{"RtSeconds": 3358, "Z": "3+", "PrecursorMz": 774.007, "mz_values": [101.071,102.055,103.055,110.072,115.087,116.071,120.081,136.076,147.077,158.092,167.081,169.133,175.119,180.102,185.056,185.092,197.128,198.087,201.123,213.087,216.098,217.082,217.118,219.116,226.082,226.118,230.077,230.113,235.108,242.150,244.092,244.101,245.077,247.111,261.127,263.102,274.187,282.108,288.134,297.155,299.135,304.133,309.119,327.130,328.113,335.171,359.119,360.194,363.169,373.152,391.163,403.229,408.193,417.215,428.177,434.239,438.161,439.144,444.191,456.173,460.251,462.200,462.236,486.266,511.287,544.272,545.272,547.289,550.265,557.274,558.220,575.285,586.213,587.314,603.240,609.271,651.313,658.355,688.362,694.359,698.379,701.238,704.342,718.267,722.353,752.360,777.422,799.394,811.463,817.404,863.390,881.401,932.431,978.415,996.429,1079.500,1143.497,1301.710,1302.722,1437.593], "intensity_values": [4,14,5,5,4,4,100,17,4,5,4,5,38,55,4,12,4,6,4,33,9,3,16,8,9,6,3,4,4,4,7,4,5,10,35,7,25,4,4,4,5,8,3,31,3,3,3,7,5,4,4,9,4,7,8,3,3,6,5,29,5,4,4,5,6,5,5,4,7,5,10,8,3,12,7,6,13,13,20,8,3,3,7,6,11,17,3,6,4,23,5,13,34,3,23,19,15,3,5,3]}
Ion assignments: y1 (175.12) | y2 (274.19) | y3 (403.23) | y4 (550.27) | y5 (651.31) | y6 (752.36) | y7 (881.40) | y8 (996.43) | y9 (1143.50) | b2 (261.13) | b3 (360.19) | b4 (417.22) | b6 (575.29) | b7 (722.35) | y1-NH3 (158.09) | y4-CH4SO (486.27) | y5-CH4SO (587.31) | y6-CH4SO (688.36) | y7-CH4SO (817.40) | y7-H2O (863.39) | y8-CH4SO (932.43) | y8-H2O (978.42) | y9-CH4SO (1079.50) | b2-CH4SO (197.13) | b6-CH4SO (511.29) | b6-H2O (557.27) | b7-CH4SO (658.36) | b7-H2O (704.34) | a6 (547.29) | a7 (694.36) | int(GSA-H2O) (198.09) | int(GSA) (216.10) | int(M[Oxidation]VG) (304.13) | int(PDN) (327.13) | int(DNE) (359.12) | int(GSAF) (363.17) | int(NEF-H2O) (373.15) | int(NEF) (391.16) | int(PDNE) (456.17) | int(PDNEF) (603.24) | int(PDNEFD) (718.27) | imm E (102.06) | imm F (120.08)
Putative peptide: IM[Oxidation]VGSAFPDNEFDETTM[Oxidation]EVR (firm, 99%)
Mods: oxidation on M2 and oxidation on M17
Monoisotopic mass: 2319.0035 Da
Explained intensity: 62%
Backbone bonds with an ion: 14 of 19
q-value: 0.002
Source protein: Cell shape-determining protein MreB (mreB, Q31RI7)
Position in protein: 214-233
Species: Synechococcus elongatus
Neutral mass: 2318.999 Da
Residues the ladder does not order: I1-M2, S5-A6, P8-E11

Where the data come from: Derived from Synechococcus elongatus PCC 7942 = FACHB-805. Conditions of this sample: strain: PCC 7942; material: isolated thylakoid membranes; genotype: wild type; medium: BG11; treatment: growth light (40 µmol photons m-2 s-1); time: 14 days. Protein digestion was performed with trypsin. Instrument of acquisition: Q Exactive.